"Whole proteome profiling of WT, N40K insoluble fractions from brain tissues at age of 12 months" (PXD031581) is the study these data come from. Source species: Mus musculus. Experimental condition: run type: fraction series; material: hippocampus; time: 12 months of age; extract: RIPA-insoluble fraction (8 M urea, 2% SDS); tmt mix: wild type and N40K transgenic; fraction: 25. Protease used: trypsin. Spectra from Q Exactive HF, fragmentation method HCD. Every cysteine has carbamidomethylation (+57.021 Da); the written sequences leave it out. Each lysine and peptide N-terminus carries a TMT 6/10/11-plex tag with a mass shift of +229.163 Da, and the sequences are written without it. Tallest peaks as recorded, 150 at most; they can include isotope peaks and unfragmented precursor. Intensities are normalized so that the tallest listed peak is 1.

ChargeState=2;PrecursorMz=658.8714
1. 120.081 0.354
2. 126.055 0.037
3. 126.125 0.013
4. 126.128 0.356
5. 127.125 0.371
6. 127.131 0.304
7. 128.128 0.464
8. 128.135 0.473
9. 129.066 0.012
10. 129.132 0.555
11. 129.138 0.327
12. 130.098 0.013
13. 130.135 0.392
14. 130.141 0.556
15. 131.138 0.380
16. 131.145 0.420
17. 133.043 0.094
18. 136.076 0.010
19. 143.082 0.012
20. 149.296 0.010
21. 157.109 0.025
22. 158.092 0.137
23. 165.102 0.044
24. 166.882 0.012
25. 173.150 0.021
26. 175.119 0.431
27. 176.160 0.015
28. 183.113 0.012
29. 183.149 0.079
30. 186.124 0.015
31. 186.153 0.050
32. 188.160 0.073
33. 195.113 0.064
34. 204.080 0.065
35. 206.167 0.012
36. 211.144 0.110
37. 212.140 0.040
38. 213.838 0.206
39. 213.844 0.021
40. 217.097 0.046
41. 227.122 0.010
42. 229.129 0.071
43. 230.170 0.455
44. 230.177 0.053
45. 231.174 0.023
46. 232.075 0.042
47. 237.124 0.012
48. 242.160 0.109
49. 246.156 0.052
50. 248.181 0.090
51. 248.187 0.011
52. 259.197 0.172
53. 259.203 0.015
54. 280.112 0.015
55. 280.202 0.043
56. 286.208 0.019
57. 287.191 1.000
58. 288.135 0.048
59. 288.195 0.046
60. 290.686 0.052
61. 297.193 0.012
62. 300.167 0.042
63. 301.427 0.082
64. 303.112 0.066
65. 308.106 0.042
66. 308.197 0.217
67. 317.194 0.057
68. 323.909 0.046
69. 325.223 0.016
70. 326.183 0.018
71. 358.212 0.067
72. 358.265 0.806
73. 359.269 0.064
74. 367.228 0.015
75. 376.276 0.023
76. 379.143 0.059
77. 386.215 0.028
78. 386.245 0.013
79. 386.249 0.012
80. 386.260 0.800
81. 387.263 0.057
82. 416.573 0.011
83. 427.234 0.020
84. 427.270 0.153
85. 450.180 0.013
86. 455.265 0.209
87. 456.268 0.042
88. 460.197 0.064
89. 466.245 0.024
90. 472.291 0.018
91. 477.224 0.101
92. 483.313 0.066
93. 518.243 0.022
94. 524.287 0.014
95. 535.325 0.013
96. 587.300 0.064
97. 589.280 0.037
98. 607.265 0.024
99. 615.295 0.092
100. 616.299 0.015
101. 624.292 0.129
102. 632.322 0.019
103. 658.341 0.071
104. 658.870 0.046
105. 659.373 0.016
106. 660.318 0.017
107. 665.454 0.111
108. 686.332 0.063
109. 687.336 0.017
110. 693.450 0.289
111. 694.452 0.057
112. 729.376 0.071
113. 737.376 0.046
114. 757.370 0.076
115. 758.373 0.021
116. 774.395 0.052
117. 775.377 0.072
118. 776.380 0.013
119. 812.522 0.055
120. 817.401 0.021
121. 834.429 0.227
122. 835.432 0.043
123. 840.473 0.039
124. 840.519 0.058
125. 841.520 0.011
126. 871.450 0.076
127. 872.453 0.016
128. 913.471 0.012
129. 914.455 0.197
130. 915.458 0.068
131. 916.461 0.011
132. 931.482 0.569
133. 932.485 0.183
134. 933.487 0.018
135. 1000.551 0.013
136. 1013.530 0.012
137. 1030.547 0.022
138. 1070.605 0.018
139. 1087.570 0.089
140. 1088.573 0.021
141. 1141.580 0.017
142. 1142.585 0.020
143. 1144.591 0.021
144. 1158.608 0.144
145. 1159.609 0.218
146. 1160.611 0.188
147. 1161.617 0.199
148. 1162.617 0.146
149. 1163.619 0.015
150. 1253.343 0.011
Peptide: GVPPLFCAAR
Reliability: 99%
Competing matches: -
Chemical formula: C57[13C]4H98N15[15N]O14S
Monoisotopic mass: 1315.7274 Da
Precursor mass error: +0.7 ppm
Backbone bonds with an ion: 9 of 9
Source protein: Protein TANC1 (Tanc1, Q0VGY8)
Residues: 1109-1118
Taxon: Mus musculus
Residues the ladder does not order: none
Assignments: immonium F = 120.081 | reporter ion = 126.125 | reporter ion = 126.128 | reporter ion = 127.125 | reporter ion = 127.131 | reporter ion = 128.128 | reporter ion = 128.135 | reporter ion = 129.132 | reporter ion = 129.138 | reporter ion = 130.135 | reporter ion = 130.141 | reporter ion = 131.138 | reporter ion = 131.145 | immonium C(cam) = 133.043 | internal AA = 143.082 | y1-H2O = 157.109 | y1-NH3 = 158.092 | y1 = 175.119 | internal PL-CO = 183.149 | internal PP = 195.113 | internal CA-CO = 204.080 | internal PL = 211.144 | y2-NH3 = 229.129 | tag ion = 230.170 | tag ion isotope = 231.174 | internal CA = 232.075 | y2 = 246.156 | a1 = 259.197 | internal FC-CO = 280.112 | b1 = 287.191 | b1 isotope = 288.195 | y3-NH3 = 300.167 | internal CAA = 303.112 | internal FC = 308.106 | internal PPL = 308.197 | y3 = 317.194 | internal PLF = 358.212 | a2 = 358.265 | a2 isotope = 359.269 | internal FCA = 379.143 | b2 = 386.260 | b2 isotope = 387.263 | internal FCAA = 450.180 | internal PPLF = 455.265 | internal PPLF isotope = 456.268 | y4-NH3 = 460.197 | y8++ = 466.245 | y4 = 477.224 | b3 = 483.313 | internal PLFC = 518.243 | internal PLFCA = 589.280 | y5-NH3 = 607.265 | internal PPLFC = 615.295 | internal PPLFC isotope = 616.299 | y5 = 624.292 | prec++ = 658.870 | prec++ isotope = 659.373 | internal PLFCAA = 660.318 | a5 = 665.454 | internal PPLFCA = 686.332 | internal PPLFCA isotope = 687.336 | b5 = 693.450 | b5 isotope = 694.452 | y6 = 737.376 | a6 = 812.522 | y7-NH3 = 817.401 | y7 = 834.429 | y7 isotope = 835.432 | b6 = 840.519 | b6 isotope = 841.520 | y8-NH3 = 914.455 | y8-NH3 isotope = 915.458 | y8-NH3 2nd isotope = 916.461 | y8 = 931.482 | y8 isotope = 932.485 | y8 2nd isotope = 933.487 | b7 = 1000.551 | y9-NH3 = 1013.530 | y9 = 1030.547